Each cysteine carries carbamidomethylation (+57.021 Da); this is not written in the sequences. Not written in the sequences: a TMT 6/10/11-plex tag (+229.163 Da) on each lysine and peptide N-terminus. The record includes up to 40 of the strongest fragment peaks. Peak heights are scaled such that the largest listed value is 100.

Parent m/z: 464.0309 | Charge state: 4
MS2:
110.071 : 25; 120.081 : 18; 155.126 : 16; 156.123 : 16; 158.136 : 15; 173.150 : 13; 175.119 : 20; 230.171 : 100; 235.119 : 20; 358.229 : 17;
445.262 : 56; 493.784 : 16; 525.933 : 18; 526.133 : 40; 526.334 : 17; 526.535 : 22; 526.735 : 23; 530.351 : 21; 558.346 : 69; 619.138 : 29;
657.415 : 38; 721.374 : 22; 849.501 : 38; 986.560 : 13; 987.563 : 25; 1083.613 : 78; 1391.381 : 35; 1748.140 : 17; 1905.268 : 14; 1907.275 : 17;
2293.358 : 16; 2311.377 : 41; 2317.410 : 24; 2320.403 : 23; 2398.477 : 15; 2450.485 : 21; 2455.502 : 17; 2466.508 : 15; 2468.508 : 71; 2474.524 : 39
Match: QSLVLPHSTKER
Probability: 0.99
Formula: C76[13C]8H143N21[15N]2O23
Precursor error: +0.5 ppm
Matched intensity: 43%
Bonds covered: 8 of 11
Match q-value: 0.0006
From protein: E3 ubiquitin-protein ligase UHRF1 (UHRF1, Q96T88)
Protein positions: 75-86
Species: Homo sapiens
Order taken from the database: S8-E11
Explained peaks: 110.071 is imm. H, 175.119 is y1, 230.171 is intact tag, 358.229 is b1, 445.262 is b2, 493.784 is y6++, 530.351 is a3, 558.346 is b3, 657.415 is b4, 849.501 is y5, 986.560 is y6, 1083.613 is y7

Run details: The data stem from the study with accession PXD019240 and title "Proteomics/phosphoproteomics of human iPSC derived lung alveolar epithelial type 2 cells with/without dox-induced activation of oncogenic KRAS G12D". Sample organism: Homo sapiens. Conditions of this sample: strain: iPSC line with NKX2-1 GFP and SFTPC tdTomato reporters; material: iPSC-derived alveolar epithelial type 2 cells; genotype: doxycycline-inducible KRAS G12D in AAVS1; extract: whole proteome; tmt mix: doxycycline vs vehicle. Peptides were generated by digestion with trypsin. The experiment used Q Exactive HF-X as its mass spectrometer. Where isotope peaks gave a fragment's charge, it was converted to its singly charged m/z.